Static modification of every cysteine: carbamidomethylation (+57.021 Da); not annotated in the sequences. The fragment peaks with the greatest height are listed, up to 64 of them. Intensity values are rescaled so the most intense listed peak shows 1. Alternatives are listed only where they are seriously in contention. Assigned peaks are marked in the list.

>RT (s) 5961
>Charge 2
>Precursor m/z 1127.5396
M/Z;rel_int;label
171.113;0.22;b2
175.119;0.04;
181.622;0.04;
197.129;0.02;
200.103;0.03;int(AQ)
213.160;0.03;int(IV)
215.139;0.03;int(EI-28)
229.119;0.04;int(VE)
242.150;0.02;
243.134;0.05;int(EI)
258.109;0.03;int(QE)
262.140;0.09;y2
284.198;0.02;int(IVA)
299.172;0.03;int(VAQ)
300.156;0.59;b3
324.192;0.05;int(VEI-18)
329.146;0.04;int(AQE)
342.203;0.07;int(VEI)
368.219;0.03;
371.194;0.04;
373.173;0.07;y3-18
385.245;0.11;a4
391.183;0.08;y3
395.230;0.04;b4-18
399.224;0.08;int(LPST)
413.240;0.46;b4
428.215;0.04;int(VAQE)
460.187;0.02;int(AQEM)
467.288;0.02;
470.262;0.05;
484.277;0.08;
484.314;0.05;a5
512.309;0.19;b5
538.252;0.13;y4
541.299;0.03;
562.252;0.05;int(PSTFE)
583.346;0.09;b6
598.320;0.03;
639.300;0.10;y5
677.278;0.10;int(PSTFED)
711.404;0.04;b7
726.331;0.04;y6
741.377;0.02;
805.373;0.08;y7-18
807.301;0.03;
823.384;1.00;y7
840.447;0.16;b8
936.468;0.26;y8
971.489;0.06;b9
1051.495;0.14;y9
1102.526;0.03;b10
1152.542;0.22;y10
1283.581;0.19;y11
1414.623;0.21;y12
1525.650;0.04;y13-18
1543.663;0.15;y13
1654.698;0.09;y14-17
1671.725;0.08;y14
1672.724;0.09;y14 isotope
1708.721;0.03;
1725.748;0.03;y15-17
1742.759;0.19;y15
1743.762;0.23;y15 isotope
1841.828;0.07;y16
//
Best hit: AVEIVAQEMMTDLPSTFEDK
Estimated confidence: 99%
PTMs: none
Monoisotopic mass: 2253.0545 Da
Error: +4.5 ppm
Backbone bonds with an ion: 17 of 19
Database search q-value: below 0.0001
Species: Cricetulus griseus
Neutral mass: 2253.065 Da
Residues whose order the peaks leave open: A1-V2, D19-K20

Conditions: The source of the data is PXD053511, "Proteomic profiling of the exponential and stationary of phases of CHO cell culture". Organism: Cricetulus griseus. Experimental condition: strain: CHO-K1GS (non-antibody producing); material: cell pellet; medium: CD FortiCHO with 4 mM L-glutamine; treatment: cycloheximide before harvest; dose: 100 µg/ml for 5 min; time: 96 h (exponential phase). Proteolysis: trypsin. Setup: Orbitrap Eclipse, HCD.